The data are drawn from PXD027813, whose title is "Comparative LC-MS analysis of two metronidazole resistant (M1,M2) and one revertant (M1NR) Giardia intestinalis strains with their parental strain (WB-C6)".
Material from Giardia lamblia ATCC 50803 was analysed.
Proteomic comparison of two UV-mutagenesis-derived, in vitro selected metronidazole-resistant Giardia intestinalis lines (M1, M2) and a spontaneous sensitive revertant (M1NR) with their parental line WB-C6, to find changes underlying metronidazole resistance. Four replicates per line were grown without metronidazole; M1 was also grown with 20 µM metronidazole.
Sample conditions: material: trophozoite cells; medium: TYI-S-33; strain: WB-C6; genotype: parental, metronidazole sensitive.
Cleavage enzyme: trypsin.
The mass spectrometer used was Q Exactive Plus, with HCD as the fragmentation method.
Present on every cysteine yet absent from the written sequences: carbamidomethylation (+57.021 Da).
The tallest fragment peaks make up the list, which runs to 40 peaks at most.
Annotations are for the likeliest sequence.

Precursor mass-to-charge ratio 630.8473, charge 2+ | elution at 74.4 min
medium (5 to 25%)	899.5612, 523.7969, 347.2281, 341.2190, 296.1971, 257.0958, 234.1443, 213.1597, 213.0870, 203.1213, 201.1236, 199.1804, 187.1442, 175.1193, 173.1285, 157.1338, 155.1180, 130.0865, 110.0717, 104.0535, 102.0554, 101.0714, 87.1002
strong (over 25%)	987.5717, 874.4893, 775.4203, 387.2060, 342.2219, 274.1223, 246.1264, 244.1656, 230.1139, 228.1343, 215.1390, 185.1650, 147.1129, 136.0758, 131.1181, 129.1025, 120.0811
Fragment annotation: 147.1129 (y1), 234.1443 (y2), 347.2281 (y3), 775.4203 (y7), 874.4893 (y8), 987.5717 (y9), 274.1223 (b2), 387.2060 (b3), 129.1025 (y1-H2O), 130.0865 (y1-NH3), 246.1264 (a2), 102.0554 (E immonium)
Top hit: ICLVGEEILSK
Probability correct: 99%
Modified residues: only the fixed ones; Formula: C55H97N13O18S; Calculated mass: 1259.6795 Da; Precursor error: +0.4 ppm; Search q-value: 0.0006; From protein: Pyrophosphate--fructose 6-phosphate 1-phosphotransferase (GL50803_14993, E2RU81); Protein's organism: Giardia intestinalis; Precursor neutral mass: 1259.680 Da; Residues whose order the peaks leave open: I1-C2, G5-I8